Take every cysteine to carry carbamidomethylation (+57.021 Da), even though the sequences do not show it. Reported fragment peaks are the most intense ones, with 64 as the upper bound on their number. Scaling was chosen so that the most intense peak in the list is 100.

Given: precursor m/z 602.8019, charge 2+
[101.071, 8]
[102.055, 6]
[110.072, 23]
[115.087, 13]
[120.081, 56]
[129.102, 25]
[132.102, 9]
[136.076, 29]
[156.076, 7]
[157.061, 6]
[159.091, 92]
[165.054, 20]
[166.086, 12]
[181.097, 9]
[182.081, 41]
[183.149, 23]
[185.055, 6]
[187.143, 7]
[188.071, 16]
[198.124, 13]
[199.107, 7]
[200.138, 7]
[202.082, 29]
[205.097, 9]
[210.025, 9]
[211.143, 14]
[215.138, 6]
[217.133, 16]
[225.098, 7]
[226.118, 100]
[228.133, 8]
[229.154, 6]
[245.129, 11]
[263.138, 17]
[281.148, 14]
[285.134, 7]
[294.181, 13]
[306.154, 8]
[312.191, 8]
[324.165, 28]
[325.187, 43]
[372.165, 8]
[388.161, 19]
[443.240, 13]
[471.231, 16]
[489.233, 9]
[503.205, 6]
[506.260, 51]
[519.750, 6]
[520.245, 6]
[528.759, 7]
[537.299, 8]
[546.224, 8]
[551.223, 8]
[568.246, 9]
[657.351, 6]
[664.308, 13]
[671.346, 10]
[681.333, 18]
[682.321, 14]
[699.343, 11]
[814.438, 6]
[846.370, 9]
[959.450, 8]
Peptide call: SNWPTIPQVY - 99%
Monoisotopic mass: 1203.5924 Da
Cleavages seen: 5 of 9
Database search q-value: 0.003
From protein: Glutaredoxin-related protein 5, mitochondrial (GLRX5, Q86SX6)
Position in protein: 104-113
Taxon: Homo sapiens
Measured neutral mass: 1203.589 Da
Assigned peaks: immonium Q = 101.071, immonium Y = 136.076, immonium W = 159.091, y(1) = 182.081, b(2)-NH3 = 185.055, b(2) = 202.082, y(2)-H2O = 263.138, y(2) = 281.148, int PTI-H2O = 294.181, int PTI = 312.191, int PQV = 325.187, b(3) = 388.161, y(4)-NH3 = 489.233, y(4) = 506.260, int PTIPQ = 537.299, b(5)-H2O = 568.246, a(6) = 671.346, b(6)-H2O = 681.333, b(6)-NH3 = 682.321, b(6) = 699.343

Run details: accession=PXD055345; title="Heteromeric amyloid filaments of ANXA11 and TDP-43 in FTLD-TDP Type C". The sample comes from Homo sapiens. Conditions of this sample: material: prefrontal cortex, sarkosyl-insoluble filament extract; clinical group: FTLD-TDP type C; extract: sarkosyl-insoluble, chymotrypsin digest; fraction: 2. For digestion, chymotrypsin was used. Mass spectrometer Q Exactive Plus, fragmentation HCD.